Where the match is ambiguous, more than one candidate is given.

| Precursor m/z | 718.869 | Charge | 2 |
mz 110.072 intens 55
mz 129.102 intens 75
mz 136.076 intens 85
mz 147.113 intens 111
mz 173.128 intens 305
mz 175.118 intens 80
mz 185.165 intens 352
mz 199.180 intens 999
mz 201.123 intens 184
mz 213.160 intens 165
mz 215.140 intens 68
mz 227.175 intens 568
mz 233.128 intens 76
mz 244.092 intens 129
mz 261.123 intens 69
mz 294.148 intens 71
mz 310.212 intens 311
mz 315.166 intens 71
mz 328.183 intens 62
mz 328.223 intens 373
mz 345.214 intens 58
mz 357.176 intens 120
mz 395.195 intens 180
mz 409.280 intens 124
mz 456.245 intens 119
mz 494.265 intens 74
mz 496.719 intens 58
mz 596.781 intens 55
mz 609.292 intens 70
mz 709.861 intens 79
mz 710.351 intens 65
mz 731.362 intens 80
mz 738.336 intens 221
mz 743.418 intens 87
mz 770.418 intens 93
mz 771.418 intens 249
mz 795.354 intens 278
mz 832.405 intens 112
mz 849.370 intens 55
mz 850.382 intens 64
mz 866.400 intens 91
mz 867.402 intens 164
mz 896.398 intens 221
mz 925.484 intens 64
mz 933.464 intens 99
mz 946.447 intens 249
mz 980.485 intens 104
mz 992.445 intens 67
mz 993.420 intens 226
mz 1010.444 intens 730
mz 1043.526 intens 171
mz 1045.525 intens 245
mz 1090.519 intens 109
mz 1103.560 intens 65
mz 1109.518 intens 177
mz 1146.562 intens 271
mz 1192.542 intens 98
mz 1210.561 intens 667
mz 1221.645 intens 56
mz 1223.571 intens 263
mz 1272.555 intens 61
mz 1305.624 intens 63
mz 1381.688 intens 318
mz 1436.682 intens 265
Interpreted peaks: 129.102 [y1-18] | 147.113 [y1] | 173.128 [internal TV-28] | 199.180 [a2] | 201.123 [internal TV] | 215.140 [internal IT] | 227.175 [b2] | 294.148 [y2] | 310.212 [b3-18] | 315.166 [internal TVN] | 328.223 [b3] | 395.195 [y3] | 409.280 [b4-18] | 494.265 [y4] | 496.719 [y9-18^2] | 596.781 [y11-18^2] | 609.292 [y5] | 709.861 [precursor-18^2] | 710.351 [precursor-17^2] | 738.336 [y6] | 795.354 [y7] | 832.405 [y8-64] | 896.398 [y8] | 946.447 [y9-64] | 993.420 [y9-17] | 1010.444 [y9] | 1109.518 [y10] | 1146.562 [y11-64] | 1192.542 [y11-18] | 1210.561 [y11] | 1305.624 [y12-18]
Call: IITVNTGEDVTM(ox)K, near certain
Modified residues: oxidation on M12; Molecular formula: C60H105N15O23S; Monoisotopic mass: 1435.7228 Da; Cleavages seen: 11 of 12; Specificity: one end was not made by the enzyme

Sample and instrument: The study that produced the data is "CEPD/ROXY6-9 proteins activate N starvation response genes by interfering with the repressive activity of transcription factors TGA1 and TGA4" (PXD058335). Sample from Arabidopsis thaliana. Recorded for this sample: strain: Col-0; material: root; treatment: biotin 150 µM, 1 h; extract: streptavidin pull-down of biotinylated proteins. Digestion was done with trypsin. Note that the instrument was Q Exactive HF. Fragment peaks have been charge-reduced to 1+ wherever their charge could be determined.